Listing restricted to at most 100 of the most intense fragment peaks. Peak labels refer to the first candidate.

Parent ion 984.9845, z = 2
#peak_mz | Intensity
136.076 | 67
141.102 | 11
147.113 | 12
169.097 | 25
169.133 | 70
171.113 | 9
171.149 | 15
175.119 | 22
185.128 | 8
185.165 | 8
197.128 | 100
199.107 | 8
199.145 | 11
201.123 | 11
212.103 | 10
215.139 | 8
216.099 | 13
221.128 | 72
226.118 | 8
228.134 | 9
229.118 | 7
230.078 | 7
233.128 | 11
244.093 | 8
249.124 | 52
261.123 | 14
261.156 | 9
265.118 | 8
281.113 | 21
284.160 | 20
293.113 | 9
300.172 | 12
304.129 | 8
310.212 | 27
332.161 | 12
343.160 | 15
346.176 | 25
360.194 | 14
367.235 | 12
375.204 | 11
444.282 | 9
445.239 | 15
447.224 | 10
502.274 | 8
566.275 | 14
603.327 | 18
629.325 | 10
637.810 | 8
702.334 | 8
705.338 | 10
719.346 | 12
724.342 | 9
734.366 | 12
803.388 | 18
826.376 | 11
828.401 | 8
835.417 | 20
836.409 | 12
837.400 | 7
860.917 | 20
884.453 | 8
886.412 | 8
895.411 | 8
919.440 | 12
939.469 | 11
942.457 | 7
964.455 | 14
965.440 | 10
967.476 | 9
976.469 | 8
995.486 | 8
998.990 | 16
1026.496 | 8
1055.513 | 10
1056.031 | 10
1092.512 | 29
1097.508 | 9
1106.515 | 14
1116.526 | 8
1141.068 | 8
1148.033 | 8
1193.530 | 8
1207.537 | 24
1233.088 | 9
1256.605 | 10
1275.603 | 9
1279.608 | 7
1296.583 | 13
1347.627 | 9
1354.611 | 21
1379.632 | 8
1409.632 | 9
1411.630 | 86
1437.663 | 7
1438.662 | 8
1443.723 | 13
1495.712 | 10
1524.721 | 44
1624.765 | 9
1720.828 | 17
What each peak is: 1411.630 [y12]; 221.128 [a2]; 136.076 [immonium Y]; 249.124 [b2]; 1524.721 [y13]; 1092.512 [y9]; 310.212 [int. PVI]; 346.176 [b3]; 169.097 [y2-H2O]; 1207.537 [y10]; 1354.611 [y11]; 835.417 [y7]; 860.917 [y15^2]; 284.160 [y3]; 803.388 [y14-H2O^2]; 603.327 [y5]; 1720.828 [y15]; 445.239 [b4]; 964.455 [y8]; 734.366 [y6]; 332.161 [int. YPA]; 367.235 [int. PVIG]; 629.325 [int. PVIGFD]; 447.224 [y4]; 1116.526 [b10-H2O]; 976.469 [prec-NH3^2]
Assignment: TFPVIGFDQETMRYPAP - 0.99
Mods: none
Chemical formula: C91H133N21O26S
Mass error: +4.7 ppm
Bond coverage: 13 of 16
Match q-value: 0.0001
Protein: Serine hydroxymethyltransferase (SHMT2, D8LUA3)
Location: 475-491

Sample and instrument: The sample analysed here came from Ectocarpus siliculosus. Conditions of this sample: strain: Ec32; material: histones from isolated nuclei; extract: acid-extracted histones, SDS-PAGE gel band, protease digest. Protease used: trypsin. The spectra come from Q Exactive HF-X, and fragmentation was by HCD.